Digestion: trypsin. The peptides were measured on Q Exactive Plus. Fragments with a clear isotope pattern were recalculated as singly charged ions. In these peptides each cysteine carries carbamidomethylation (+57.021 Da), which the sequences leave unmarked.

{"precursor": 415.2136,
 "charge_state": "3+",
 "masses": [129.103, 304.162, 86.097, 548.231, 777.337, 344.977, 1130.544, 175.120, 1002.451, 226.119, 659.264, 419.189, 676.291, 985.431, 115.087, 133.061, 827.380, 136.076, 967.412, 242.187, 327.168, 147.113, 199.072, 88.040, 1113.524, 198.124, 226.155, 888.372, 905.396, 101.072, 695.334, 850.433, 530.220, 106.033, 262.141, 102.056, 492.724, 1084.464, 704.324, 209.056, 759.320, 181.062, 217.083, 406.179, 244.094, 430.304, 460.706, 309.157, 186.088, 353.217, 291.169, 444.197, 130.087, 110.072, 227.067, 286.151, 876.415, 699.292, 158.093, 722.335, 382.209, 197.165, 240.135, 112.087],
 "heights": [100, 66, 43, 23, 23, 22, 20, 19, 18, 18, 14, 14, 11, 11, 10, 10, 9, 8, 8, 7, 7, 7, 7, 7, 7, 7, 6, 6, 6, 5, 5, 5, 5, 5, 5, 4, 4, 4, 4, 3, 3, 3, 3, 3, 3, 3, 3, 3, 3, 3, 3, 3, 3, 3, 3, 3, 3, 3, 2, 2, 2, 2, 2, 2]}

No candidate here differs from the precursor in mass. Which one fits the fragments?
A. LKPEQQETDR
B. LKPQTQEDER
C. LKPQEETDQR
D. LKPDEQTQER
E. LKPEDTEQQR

The peptide is LKPQTQEDER (B). Matching b and y ions: 5 for A, 10 for B, 6 for C, 6 for D and 5 for E.

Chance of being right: 99%
Fragment annotation: 86.097: imm(L/I); 88.040: imm(D); 101.072: imm(Q); 102.056: imm(E); 112.087: imm(R-NH3); 158.093: y1-NH3; 175.120: y1; 198.124: int PQ-CO; 226.119: int PQ; 226.155: int KP; 242.187: b2; 286.151: y2-H2O; 304.162: y2; 309.157: int PQT-H2O; 327.168: int PQT; 419.189: y3; 444.197: y7-H2O^2; 492.724: y8-H2O^2; 530.220: y4-H2O; 548.231: y4; 659.264: y5-NH3; 676.291: y5; 699.292: int PQTQED; 777.337: y6; 888.372: y7-NH3; 905.396: y7; 985.431: y8-NH3; 1002.451: y8; 1113.524: y9-NH3; 1130.544: y9